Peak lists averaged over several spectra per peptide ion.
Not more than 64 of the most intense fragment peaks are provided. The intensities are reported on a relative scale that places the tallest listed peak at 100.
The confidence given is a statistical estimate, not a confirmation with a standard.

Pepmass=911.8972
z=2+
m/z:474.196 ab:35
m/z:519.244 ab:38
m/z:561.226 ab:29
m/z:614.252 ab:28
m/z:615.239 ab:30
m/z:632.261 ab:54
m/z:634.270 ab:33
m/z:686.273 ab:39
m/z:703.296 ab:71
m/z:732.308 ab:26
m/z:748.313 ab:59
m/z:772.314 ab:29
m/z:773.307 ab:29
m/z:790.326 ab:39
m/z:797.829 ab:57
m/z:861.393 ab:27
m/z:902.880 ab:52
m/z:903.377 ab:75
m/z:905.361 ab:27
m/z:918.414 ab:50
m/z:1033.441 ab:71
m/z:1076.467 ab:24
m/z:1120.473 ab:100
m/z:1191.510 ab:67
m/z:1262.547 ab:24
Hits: {"VEMNSAASN[Deamidated]GINDTEGGR": "99%"}
Formula: C70H115N23O32S
Monoisotopic mass: 1821.7799 Da
Backbone bonds with an ion: 12 of 17
Residues the ladder does not order: V1-E2, T14-R18
Peak identities: y5 (519.244), y6 (634.270), y7 (748.313), y8 (861.393), y9 (918.414), y10 (1033.441), y11 (1120.473), y12 (1191.510), y13 (1262.547), y15++ (732.308), y16++ (797.829), b4 (474.196), b5 (561.226), b6 (632.261), b7 (703.296), b8 (790.326), b9 (905.361), b6-H2O (614.252), b6-NH3 (615.239), b7-NH3 (686.273), b8-H2O (772.314), b8-NH3 (773.307), p-H2O++ (902.880), p-NH3++ (903.377)

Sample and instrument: In terms of species, the sample is from Zea mays. MS2 fragmentation method: CID.